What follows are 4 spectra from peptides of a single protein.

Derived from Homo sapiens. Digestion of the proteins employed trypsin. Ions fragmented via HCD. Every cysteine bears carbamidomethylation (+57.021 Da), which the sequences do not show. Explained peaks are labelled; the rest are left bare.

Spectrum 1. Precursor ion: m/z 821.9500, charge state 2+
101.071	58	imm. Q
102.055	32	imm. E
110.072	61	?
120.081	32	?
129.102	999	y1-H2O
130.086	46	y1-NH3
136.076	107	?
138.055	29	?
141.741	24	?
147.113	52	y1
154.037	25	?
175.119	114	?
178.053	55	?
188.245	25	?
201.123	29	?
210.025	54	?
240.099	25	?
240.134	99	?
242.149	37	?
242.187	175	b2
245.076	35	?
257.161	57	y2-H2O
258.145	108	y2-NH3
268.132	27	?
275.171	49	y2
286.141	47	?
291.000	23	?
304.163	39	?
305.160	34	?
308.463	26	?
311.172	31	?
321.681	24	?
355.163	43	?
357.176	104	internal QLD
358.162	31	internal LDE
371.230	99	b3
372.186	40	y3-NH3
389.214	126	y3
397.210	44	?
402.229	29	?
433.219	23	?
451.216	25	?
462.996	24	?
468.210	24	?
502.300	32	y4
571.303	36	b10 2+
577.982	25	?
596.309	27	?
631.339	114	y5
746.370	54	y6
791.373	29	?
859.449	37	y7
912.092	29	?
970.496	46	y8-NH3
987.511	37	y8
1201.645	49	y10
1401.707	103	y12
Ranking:
1. LKEATIQLDELNQK	probable

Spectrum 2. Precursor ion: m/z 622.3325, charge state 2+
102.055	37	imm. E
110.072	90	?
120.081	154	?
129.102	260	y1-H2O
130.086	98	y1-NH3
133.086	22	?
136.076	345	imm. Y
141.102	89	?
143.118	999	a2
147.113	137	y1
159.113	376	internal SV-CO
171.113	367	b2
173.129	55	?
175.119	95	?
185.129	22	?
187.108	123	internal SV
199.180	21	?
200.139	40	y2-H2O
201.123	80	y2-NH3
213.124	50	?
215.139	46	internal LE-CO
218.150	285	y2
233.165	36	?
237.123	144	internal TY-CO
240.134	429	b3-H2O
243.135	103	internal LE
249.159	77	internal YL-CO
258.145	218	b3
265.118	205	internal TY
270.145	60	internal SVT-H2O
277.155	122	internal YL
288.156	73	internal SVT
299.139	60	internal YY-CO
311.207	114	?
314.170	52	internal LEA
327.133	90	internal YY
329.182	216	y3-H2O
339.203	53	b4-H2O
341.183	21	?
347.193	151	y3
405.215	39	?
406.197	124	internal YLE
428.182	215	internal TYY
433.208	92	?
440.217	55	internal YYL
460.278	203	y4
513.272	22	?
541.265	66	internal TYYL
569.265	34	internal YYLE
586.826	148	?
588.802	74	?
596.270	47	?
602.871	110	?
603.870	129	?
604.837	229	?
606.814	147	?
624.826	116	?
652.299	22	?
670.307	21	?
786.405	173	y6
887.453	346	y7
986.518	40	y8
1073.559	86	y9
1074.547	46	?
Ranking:
1. GLSVTYYLEAK	secure

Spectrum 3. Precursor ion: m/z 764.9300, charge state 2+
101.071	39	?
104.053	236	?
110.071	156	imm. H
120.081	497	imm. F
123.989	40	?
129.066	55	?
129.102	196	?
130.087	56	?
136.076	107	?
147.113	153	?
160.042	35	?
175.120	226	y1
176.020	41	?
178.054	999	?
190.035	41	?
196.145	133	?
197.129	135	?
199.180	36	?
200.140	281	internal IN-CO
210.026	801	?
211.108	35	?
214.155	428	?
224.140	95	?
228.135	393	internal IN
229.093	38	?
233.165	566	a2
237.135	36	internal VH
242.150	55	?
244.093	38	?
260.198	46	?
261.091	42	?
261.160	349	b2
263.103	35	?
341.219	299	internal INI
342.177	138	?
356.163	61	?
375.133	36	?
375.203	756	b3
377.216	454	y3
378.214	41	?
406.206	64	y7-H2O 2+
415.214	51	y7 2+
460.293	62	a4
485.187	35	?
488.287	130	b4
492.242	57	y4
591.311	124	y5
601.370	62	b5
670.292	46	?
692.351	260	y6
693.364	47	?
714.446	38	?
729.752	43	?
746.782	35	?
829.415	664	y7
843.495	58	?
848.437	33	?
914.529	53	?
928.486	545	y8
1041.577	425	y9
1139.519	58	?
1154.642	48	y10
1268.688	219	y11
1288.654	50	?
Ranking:
1. FINILVHTVDTTR	secure

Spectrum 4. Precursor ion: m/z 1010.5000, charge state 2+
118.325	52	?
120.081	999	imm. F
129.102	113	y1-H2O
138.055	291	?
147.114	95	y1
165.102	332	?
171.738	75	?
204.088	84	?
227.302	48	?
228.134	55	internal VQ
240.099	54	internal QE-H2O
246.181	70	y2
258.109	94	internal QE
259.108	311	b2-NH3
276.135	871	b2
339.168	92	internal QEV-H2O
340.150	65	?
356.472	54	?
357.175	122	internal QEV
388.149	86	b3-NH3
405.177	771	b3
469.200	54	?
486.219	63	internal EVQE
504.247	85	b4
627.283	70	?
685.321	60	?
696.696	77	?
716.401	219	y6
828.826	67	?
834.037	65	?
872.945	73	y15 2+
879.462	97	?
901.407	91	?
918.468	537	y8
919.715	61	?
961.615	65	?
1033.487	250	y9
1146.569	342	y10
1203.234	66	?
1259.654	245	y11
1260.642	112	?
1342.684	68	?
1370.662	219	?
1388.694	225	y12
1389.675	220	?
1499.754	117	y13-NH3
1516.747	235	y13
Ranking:
1. FQEVQEILDSDRGQEVK	secure

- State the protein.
  Dynein axonemal heavy chain 10 (DNAH10, Q8IVF4).